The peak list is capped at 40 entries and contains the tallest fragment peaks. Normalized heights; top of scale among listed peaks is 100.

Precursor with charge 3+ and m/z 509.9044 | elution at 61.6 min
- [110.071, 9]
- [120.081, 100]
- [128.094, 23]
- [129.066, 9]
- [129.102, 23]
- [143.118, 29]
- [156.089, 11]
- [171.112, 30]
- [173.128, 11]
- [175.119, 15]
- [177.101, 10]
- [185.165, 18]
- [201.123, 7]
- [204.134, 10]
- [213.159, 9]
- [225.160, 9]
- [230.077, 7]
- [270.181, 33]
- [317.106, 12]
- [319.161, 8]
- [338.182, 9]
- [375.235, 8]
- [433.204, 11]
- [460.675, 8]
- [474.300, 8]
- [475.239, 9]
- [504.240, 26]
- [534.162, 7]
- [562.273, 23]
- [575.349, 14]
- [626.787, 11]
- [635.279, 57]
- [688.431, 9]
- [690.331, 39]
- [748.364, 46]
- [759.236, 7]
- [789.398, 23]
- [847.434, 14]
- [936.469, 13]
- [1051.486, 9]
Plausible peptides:
1) AGFSNDFVQSHYR (confident)
Chemical formula: C68H94N20O21 | Intensity explained: 37% | Cleavages seen: 10 of 12 | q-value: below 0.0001 | Protein match: P-type calcium transport ATPase (BATR1942_05620, A0ABN3ZBE9) | Position in protein: 416-428 | Species: Bacillus atrophaeus | Neutral mass: 1526.691 Da | Order not fixed by the main ion series: A1-G2, S4-N5
Explained peaks:
m/z 110.071: H immonium
m/z 120.081: F immonium
m/z 129.066: b2
m/z 175.119: y1
m/z 338.182: y2
m/z 475.239: y3
m/z 562.273: y4
m/z 626.787: y10^2
m/z 690.331: y5
m/z 789.398: y6
m/z 936.469: y7
m/z 1051.486: y8
Probable co-eluting peptide: GLVIMANDGK [z=2] - b2 171.112, y2 204.134, b3 270.181, y3 319.161, y4 433.204, y5 504.240, y6 635.279, y7 748.364, y8 847.434

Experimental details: The material is from Bacillus atrophaeus ATCC 9372. Recorded for this sample: strain: ATCC 9372; material: spores; extract: SDS-PAGE single band, trypsin digest. The proteins were cleaved with trypsin. Acquisition was done on Q Exactive HF.